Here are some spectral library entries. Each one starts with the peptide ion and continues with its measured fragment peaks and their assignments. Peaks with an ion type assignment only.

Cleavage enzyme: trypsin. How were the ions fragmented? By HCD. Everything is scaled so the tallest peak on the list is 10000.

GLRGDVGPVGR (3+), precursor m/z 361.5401
86.097 <9868> = imm L/I; 112.087 <1353> = imm R-NH3; 127.087 <3608> = GP-CO internal; 143.118 <2063> = a2; 155.081 <2559> = GP internal; 158.092 <1703> = y1-NH3
169.133 <3401> = PV-CO internal; 171.113 <652> = b2; 175.119 <5034> = y1; 197.128 <1425> = PV internal; 214.634 <7109> = y4++; 215.114 <1449> = y2-NH3
232.140 <6045> = y2; 243.145 <643> = y5++; 254.151 <641> = VGP internal; 314.182 <2808> = y3-NH3; 327.213 <732> = b3; 329.156 <1080> = RGD internal
331.209 <9531> = y3; 428.261 <8271> = y4; 485.284 <3904> = y5; 499.262 <10000> = b5; 598.330 <945> = b6; 627.354 <1164> = a7
655.351 <3403> = b7
Chance of being right: 0.99